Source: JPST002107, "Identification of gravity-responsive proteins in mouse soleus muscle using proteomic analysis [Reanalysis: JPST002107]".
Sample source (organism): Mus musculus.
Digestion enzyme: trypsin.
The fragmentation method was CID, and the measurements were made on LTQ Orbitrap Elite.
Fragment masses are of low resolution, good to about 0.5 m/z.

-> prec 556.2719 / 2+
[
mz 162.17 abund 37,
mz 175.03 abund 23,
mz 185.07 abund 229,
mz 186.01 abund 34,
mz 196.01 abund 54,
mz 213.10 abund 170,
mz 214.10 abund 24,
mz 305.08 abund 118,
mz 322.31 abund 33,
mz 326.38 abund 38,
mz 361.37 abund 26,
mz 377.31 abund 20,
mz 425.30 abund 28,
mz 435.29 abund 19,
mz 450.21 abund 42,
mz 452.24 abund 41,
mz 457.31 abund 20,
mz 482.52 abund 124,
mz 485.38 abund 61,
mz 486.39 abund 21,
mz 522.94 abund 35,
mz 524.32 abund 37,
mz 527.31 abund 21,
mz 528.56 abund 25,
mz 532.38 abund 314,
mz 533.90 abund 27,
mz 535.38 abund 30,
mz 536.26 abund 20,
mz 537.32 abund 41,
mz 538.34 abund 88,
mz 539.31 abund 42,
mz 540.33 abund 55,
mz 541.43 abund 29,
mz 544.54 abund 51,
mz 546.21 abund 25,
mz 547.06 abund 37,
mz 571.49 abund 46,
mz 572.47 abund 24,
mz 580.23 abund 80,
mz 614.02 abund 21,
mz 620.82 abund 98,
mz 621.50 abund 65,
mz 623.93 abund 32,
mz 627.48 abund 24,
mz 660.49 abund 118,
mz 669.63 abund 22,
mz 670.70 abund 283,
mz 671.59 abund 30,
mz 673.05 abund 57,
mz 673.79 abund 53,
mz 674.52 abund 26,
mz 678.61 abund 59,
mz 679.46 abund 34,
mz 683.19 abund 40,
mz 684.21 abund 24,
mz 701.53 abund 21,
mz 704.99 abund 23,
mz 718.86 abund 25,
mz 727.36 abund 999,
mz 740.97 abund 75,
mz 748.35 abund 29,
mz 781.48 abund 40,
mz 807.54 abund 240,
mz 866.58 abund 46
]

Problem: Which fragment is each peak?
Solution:
| m/z | ion |
|---|---|
| 322.31 | y2 +FR |
| 435.29 | y3 +L |
| 532.38 | y4 +P |
| 660.49 | y5 +Q |
| 807.54 | y6 +F |
| 305.08 | b2 +[Carbamidomethyl]-SC[Carbamidomethyl] |
| 452.24 | b3 +F |
| 580.23 | b4 +Q |

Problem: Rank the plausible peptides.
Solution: [Carbamidomethyl]-SC[Carbamidomethyl]FQPLFR (0.85)

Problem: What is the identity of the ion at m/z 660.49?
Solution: The m/z 660.49 peak is y5, meaning the last 5 residues (QPLFR), charge 1+.

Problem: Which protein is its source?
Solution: Protein NDRG2 (Ndrg2, Q9QYG0), residues 77 to 84; the same sequence is also encoded elsewhere (other genes: 1).

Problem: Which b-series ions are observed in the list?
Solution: b2, b3 and b4.

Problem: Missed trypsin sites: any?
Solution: No.